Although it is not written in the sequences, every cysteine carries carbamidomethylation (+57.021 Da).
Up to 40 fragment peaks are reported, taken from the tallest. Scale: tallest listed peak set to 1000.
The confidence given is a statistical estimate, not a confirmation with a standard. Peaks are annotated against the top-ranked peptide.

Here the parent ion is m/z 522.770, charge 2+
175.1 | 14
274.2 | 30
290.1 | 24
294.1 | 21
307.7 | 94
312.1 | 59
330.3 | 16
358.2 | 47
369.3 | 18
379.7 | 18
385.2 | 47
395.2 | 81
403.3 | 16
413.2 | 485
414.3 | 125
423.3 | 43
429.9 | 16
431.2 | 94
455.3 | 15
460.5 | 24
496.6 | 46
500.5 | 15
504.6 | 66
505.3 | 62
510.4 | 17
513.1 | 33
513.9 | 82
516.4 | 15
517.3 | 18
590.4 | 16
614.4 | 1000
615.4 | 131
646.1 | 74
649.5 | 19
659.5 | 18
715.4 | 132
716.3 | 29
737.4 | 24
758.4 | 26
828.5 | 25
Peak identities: 175.1 y1 | 290.1 y2 | 307.7 y6^2 | 312.1 b3-H2O | 358.2 y7^2 | 385.2 y3-H2O | 413.2 b4-H2O | 414.3 b4-H2O+i | 431.2 b4 | 513.9 precursor-H2O^2 | 614.4 y6 | 615.4 y6+i | 715.4 y7 | 716.3 y7+i | 737.4 b8-H2O | 828.5 y8
Hits:
  ESITPGGIDR, probability 99%
Modifications: none; Theoretical neutral mass: 1043.5247 Da; Intensity explained: 77%; Bonds covered: 5 of 9; Taxon: Mycobacterium tuberculosis; Measured neutral mass: 1043.525 Da; Stretches of unproven order: E1-S2, P5-I8

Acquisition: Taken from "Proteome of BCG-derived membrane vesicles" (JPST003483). Species: Mycobacterium tuberculosis variant bovis BCG. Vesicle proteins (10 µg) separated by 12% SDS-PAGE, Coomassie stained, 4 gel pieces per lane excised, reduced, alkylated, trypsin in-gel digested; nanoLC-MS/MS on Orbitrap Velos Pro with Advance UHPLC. Sample details: strain: BCG; material: membrane vesicles; extract: SDS-PAGE in-gel tryptic digest. The peptides come from proteins digested with trypsin. The instrument was LTQ Orbitrap Velos Pro. The fragment scans are low resolution (about ±0.5 m/z).